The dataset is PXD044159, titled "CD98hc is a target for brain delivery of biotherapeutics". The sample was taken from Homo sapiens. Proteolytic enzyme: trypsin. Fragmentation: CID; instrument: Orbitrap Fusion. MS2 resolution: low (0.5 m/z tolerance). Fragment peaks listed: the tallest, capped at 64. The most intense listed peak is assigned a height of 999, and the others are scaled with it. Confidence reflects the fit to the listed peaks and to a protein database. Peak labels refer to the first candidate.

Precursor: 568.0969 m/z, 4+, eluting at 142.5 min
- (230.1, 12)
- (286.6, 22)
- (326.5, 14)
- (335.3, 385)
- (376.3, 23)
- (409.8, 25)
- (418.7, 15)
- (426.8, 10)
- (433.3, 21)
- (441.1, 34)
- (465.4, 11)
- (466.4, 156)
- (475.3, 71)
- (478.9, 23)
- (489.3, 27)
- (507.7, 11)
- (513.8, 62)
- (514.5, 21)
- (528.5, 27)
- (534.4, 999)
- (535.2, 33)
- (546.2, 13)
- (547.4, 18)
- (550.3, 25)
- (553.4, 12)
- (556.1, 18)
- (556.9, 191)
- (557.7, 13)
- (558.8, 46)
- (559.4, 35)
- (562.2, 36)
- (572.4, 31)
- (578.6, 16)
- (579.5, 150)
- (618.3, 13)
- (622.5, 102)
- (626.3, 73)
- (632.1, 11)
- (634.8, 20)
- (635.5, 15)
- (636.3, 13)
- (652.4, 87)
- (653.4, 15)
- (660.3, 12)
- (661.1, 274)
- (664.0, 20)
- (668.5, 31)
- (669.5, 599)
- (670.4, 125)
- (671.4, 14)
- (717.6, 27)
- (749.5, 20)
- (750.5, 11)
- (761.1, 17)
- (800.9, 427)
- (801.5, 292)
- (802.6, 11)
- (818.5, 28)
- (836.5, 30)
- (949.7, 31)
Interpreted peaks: 376.3: y1, 572.4: y3, 669.5: y4, 335.3: y4 2+, 513.8: y5 2+, 579.5: y6 2+, 661.1: y7 2+, 717.6: y8 2+, 749.5: b5, 836.5: b6, 949.7: b7, 556.9: b8 2+, 622.5: b9 2+, 800.9: b10 2+, 818.5: b6-H2O, 466.4: b7-H2O 2+, 652.4: y4-NH3 or y7-NH3 2+, 670.4: y4 iso1, 750.5: b5 iso1
Proposed peptide: [+229.1629]-AFTSLSLYMK[+229.1629]PPVK[+229.1629]
P(correct): 0.99
PTMs: a TMT 6/10/11-plex tag on the N-terminus, a TMT 6/10/11-plex tag on K10 and a TMT 6/10/11-plex tag on K14
Chemical formula: C99[13C]12H180N19[15N]3O25S
Matched intensity: 56%
Source protein: Laminin subunit alpha-4 (LAMA4, Q16363)
Species: Homo sapiens
Measured neutral mass: 2268.358 Da
Residues the ladder does not order: A1-L5, P12-V13